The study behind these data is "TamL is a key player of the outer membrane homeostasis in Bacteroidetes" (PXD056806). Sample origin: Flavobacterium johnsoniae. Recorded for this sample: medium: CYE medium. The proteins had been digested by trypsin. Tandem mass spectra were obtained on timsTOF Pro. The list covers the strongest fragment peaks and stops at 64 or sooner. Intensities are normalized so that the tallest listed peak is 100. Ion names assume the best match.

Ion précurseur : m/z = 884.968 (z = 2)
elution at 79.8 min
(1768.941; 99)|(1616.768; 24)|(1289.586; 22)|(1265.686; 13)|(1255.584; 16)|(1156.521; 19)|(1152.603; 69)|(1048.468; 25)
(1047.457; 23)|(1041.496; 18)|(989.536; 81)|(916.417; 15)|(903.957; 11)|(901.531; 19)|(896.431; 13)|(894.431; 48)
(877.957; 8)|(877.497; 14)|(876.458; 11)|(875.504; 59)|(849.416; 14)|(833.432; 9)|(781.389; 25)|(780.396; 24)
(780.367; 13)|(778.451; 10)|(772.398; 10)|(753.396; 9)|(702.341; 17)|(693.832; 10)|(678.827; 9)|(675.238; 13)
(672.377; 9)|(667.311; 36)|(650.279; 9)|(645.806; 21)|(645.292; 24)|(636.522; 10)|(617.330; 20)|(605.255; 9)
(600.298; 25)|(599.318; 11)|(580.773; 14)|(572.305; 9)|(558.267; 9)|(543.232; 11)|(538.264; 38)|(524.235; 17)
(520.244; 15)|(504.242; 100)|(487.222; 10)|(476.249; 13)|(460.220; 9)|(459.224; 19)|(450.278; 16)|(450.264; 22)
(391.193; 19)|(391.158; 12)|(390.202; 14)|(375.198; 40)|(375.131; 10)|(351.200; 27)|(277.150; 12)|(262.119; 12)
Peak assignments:
- 262.119: internal NF
- 351.200: y3+
- 375.198: b3+
- 390.202: internal FEL
- 391.158: internal NFE
- 450.278: y4+
- 476.249: a4+
- 487.222: b4-NH3+
- 504.242: b4+
- 599.318: b5-H2O+
- 600.298: b5-NH3+
- 617.330: b5+
- 778.451: y7+
- 780.396: b6+
- 875.504: y8+
- 876.458: precursor-NH3++
- 894.431: b7+
- 989.536: y9+
- 1152.603: y10+
- 1265.686: y11+
Peptide candidates: {"LNFELYNPTNLVFGK": "secure"}
Modified residues: none
Explained intensity: 44%
Cleavages seen: 8 of 14
Protein: NADP-dependent alcohol dehydrogenase (SAMN05444388_10952, A0A1M5RZC6)
Position in protein: 2-16
Measured neutral mass: 1767.921 Da
Order not fixed by the main ion series: L1-F3, T9-L11, F13-K15